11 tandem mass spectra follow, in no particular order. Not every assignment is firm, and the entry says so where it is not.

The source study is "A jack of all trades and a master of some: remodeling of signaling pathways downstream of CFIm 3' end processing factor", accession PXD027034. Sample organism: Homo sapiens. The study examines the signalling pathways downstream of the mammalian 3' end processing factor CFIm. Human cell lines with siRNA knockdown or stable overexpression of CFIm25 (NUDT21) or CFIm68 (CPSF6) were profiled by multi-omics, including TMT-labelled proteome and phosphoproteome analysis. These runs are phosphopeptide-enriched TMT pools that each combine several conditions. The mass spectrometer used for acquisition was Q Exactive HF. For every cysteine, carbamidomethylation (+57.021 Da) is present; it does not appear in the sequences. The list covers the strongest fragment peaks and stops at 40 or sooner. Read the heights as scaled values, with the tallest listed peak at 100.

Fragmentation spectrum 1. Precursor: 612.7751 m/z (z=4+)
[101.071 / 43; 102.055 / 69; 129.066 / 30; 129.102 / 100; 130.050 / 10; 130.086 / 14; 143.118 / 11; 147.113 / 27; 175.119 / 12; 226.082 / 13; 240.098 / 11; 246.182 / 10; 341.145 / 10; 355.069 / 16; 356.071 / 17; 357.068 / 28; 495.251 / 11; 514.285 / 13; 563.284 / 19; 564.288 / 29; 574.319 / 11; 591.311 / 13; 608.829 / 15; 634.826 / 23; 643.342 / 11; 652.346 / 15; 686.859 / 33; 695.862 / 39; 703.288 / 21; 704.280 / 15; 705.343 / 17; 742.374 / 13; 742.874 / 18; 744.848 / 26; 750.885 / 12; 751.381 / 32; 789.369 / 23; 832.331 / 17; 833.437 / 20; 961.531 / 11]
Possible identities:
1. NDKSEEEQSSS[Phospho]SVKKDETNVK 0.60
2. NDKSEEEQSS[Phospho]SSVKKDETNVK 0.20
3. NDKSEEEQSSSS[Phospho]VKKDETNVK 0.10
Marked peaks for the leading candidate:
- y1, 147.113
- y2, 246.182
- y6, 705.343
- y7, 833.437
- y8, 961.531
- y10 2+, 574.319
- y13 2+, 744.848
- b6, 703.288
- b7, 832.331
- y1-H2O, 129.102
- y1-NH3, 130.086
- y11-H3PO4 2+, 608.829
- y12-H3PO4 2+, 652.346
- y13-H3PO4 2+, 695.862
- b3-NH3, 341.145
- immonium Q, 101.071
- immonium E, 102.055
- b6 isotope, 704.280

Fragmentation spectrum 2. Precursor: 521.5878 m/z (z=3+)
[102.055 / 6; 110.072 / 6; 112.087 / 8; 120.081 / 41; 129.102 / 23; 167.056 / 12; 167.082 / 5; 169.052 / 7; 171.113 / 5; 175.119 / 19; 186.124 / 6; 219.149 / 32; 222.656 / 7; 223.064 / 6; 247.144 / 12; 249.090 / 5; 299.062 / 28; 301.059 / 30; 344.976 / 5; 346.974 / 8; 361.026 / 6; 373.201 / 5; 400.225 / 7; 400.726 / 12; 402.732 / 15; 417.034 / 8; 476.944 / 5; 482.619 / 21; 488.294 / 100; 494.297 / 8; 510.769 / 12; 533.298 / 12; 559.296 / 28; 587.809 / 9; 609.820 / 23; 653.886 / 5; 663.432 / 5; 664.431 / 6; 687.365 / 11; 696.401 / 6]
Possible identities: unidentified

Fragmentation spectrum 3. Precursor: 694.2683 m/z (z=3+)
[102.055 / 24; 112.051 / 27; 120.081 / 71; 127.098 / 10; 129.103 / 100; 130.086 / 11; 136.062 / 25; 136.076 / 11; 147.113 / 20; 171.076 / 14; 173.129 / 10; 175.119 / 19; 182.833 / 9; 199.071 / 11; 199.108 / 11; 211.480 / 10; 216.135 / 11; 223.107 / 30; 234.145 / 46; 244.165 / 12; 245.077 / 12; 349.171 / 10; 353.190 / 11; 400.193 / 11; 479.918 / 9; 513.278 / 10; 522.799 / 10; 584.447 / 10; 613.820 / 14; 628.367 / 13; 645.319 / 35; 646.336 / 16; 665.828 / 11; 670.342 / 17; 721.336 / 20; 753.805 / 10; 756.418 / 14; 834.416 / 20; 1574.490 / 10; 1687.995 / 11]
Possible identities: unassigned

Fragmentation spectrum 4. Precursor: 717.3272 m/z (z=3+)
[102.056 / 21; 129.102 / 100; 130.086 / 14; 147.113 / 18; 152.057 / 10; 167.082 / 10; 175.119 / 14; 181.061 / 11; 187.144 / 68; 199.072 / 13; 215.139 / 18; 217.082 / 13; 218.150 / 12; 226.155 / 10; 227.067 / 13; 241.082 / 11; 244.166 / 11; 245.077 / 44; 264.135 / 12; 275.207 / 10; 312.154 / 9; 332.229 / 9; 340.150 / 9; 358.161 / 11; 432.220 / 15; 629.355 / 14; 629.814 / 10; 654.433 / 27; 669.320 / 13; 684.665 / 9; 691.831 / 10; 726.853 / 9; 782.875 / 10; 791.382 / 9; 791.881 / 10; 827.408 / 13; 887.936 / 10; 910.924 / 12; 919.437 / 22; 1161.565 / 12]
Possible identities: none found

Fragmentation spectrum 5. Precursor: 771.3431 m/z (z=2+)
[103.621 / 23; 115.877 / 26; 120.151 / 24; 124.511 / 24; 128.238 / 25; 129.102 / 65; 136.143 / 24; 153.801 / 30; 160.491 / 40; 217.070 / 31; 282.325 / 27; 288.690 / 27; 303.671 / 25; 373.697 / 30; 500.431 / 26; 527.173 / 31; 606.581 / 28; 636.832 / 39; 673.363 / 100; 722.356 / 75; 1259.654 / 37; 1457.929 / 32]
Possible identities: none found

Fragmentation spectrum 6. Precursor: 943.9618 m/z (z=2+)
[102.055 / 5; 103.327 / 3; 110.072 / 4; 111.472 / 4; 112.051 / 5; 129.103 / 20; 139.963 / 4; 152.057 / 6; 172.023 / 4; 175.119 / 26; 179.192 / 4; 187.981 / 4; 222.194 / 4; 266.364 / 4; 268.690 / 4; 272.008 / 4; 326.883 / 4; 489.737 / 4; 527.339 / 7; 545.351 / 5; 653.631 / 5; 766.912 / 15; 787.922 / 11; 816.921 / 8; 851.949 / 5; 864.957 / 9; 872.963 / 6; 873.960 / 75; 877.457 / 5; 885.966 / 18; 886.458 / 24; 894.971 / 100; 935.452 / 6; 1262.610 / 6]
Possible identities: unknown

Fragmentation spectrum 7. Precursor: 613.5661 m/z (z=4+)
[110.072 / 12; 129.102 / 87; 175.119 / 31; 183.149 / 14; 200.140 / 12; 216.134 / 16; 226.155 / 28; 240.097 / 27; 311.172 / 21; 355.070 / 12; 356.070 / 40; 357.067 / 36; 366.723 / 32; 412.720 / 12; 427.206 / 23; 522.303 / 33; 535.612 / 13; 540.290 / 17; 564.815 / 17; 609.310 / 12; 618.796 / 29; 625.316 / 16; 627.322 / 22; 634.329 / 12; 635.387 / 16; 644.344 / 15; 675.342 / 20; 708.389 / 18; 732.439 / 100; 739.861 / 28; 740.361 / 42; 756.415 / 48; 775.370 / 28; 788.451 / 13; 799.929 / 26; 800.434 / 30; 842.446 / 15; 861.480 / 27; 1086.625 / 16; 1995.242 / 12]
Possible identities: unidentified

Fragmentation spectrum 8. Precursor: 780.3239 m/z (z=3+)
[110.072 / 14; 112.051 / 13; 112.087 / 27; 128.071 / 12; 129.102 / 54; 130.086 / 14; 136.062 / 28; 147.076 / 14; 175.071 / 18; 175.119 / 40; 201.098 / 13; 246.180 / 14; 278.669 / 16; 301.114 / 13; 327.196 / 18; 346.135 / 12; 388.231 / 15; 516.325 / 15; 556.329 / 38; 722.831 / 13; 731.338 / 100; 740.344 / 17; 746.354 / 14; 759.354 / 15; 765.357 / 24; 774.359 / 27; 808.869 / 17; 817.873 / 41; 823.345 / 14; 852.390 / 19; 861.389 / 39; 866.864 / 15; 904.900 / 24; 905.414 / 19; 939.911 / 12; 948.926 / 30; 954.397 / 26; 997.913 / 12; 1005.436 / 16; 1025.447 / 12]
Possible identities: unknown

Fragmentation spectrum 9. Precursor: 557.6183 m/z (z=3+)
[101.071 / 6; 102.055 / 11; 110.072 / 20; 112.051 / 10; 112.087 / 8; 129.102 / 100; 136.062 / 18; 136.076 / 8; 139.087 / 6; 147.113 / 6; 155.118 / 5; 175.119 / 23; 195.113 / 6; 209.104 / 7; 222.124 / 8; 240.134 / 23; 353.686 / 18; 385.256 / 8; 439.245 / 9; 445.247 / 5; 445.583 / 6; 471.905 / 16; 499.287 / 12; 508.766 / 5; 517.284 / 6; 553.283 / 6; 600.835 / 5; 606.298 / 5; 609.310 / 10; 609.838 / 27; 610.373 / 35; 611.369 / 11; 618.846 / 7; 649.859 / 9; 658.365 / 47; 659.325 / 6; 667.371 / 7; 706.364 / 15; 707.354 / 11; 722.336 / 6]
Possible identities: none found

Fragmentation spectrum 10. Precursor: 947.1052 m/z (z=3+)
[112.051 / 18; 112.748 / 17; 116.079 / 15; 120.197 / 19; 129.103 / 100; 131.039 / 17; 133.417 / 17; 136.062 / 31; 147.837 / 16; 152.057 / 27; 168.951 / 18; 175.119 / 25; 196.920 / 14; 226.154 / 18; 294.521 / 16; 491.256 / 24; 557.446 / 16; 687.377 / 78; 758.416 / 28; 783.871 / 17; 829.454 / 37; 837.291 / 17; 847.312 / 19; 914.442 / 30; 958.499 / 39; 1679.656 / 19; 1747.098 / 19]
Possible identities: not identified

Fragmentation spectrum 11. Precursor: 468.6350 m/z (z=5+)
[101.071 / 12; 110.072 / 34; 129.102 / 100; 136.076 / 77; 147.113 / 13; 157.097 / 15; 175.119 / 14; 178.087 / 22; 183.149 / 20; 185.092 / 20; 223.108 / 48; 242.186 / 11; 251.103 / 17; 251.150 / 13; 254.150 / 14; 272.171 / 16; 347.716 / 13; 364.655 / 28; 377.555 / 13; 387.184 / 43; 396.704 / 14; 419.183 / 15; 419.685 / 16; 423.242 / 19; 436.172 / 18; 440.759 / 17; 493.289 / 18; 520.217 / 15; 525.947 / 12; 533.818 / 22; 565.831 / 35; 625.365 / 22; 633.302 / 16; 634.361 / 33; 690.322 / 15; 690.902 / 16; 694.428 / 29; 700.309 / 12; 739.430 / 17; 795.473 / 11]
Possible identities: unassigned